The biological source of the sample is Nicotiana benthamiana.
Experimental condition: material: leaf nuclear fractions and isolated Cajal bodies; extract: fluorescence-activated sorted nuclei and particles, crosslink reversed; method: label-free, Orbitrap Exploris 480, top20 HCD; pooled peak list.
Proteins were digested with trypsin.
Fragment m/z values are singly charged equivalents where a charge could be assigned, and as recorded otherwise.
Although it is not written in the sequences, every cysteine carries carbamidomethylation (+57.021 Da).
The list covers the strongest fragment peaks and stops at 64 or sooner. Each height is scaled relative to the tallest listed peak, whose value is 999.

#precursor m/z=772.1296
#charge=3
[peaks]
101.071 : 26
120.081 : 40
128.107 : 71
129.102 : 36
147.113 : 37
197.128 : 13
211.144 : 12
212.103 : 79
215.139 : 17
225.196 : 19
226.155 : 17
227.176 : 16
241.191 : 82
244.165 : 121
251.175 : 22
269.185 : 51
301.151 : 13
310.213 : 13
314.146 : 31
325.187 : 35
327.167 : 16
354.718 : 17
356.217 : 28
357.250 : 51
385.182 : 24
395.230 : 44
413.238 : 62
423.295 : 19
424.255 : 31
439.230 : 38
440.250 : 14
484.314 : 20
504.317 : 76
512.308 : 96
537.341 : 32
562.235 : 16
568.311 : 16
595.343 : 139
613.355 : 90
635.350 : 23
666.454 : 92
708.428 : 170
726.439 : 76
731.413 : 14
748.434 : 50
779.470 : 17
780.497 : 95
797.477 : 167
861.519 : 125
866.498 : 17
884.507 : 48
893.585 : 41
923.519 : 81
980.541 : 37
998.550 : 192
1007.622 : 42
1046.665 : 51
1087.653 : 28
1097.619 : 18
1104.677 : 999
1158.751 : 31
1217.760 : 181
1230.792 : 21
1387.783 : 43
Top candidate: (ac)-LLSGVTIASGGVLPNINPVLLPK
Reliability: 90%
Formula: C107H184N26O30
Precursor mass error: -0.1 ppm
Backbone bonds with an ion: 18 of 22
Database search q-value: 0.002
Observed mass: 2313.367 Da
Order not fixed by the main ion series: L1-L2, P18-L20
Assignments: 147.113: y1, 244.165: y2, 357.250: y3, 666.454: y6, 780.497: y7, 893.585: y8, 1007.622: y9, 504.317: y9++, 1104.677: y10, 1217.760: y11, 269.185: b2, 356.217: b3, 413.238: b4, 512.308: b5, 613.355: b6, 726.439: b7, 797.477: b8, 884.507: b9, 998.550: b11, 1097.619: b12, 129.102: y1-H2O, 226.155: y2-H2O, 1087.653: y10-NH3, 251.175: b2-H2O, 395.230: b4-H2O, 595.343: b6-H2O, 708.428: b7-H2O, 779.470: b8-H2O, 866.498: b9-H2O, 923.519: b10-H2O, 980.541: b11-H2O, 128.107: a1, 241.191: a2, 484.314: a5, 197.128: int(PV), 211.144: int(LP), 212.103: int(PN), 215.139: int(TI), 227.176: int(LL), 301.151: int(SGGV), 310.213: int(VLP), 325.187: int(LPN), 423.295: int(PVLL), 424.255: int(VLPN), 439.230: int(PNIN), 635.350: int(PNINPV)